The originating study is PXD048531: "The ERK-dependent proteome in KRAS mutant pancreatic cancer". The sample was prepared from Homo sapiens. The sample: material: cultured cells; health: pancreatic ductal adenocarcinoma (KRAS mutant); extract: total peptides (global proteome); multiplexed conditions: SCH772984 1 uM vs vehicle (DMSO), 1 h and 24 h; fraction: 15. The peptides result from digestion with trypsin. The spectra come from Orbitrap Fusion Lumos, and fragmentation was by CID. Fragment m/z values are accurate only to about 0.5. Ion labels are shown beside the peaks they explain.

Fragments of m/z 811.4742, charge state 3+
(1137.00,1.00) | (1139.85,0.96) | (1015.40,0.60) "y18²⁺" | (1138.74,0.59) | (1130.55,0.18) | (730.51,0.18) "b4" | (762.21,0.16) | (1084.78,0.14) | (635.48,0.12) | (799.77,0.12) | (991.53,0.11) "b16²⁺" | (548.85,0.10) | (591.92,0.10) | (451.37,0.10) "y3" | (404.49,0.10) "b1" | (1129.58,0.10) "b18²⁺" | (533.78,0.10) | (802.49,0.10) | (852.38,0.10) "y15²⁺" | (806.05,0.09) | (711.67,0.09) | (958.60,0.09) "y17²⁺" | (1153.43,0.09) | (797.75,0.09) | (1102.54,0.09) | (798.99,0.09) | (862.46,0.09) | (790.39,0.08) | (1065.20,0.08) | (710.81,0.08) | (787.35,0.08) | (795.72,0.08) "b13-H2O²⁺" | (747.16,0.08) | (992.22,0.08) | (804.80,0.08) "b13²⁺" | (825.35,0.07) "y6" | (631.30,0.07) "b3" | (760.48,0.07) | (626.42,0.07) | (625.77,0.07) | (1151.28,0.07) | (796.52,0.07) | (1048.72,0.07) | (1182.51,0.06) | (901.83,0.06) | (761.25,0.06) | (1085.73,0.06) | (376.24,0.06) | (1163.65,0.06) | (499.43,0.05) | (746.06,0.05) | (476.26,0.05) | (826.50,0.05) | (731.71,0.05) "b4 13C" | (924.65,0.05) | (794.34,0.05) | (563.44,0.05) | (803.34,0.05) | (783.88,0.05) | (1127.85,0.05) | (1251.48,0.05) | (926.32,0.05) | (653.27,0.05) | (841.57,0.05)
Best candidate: [+304.2071]-VLNVPVAVIAGNRPNYLYR
Match probability: 0.99
Elemental formula: C106[13C]7H183N29[15N]2O28 | Protein: Protein O-linked-mannose beta-1,2-N-acetylglucosaminyltransferase 1 (POMGNT1, Q8WZA1) | Position in protein: 299-317 | Measured neutral mass: 2431.401 Da | Residues the ladder does not order: P5-R13, P14-Y16, L17-Y18